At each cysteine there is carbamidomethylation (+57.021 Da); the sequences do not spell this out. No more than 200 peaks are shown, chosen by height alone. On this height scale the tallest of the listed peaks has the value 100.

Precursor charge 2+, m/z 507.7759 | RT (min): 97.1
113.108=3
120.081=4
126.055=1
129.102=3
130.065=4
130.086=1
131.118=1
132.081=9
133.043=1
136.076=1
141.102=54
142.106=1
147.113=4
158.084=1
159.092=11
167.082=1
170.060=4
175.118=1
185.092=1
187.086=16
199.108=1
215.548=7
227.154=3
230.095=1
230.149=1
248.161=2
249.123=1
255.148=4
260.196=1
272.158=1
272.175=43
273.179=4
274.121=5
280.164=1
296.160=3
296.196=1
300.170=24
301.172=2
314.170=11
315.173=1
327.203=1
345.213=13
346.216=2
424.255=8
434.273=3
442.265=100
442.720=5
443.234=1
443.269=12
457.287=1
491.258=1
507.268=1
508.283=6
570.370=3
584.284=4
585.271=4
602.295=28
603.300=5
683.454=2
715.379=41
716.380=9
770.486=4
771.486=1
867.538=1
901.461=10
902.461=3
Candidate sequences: {"LWICPPTK": "confident"}
Modified residues: only the fixed ones
Molecular formula: C48H75N11O11S
Calculated mass: 1013.5368 Da
Precursor error: +0.4 ppm
Share of listed intensity explained: 69%
Backbone bonds with an ion: 7 of 7
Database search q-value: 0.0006
Ions assigned: [(147.113, "y1"), (248.161, "y2"), (345.213, "y3"), (442.265, "y4"), (602.295, "y5"), (715.379, "y6"), (901.461, "y7"), (300.170, "b2"), (129.102, "y1-H2O"), (130.086, "y1-NH3"), (230.149, "y2-H2O"), (327.203, "y3-H2O"), (424.255, "y4-H2O"), (584.284, "y5-H2O"), (585.271, "y5-NH3"), (442.720, "y7-NH3^2"), (272.175, "a2"), (199.108, "int(PT)"), (274.121, "int(IC)"), (296.160, "int(PPT)"), (133.043, "C(cam) immonium"), (159.092, "W immonium"), (273.179, "a2 isotope"), (301.172, "b2 isotope"), (346.216, "y3 isotope"), (443.269, "y4 isotope"), (603.300, "y5 isotope"), (716.380, "y6 isotope"), (902.461, "y7 isotope")]

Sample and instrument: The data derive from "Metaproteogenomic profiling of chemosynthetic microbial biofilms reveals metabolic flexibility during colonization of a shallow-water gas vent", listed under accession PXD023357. Recorded for this sample: organism: microbial mat metagenome (Epsilon- and Gammaproteobacteria); material: filamentous microbial biofilm; setting: shallow-water marine gas vent, about 3 m depth; extract: total protein, Laemmli buffer and urea, in-gel trypsin digest; method: label-free nanoLC-MS/MS, C18, Q Exactive HF, data-dependent acquisition. The protease here was trypsin.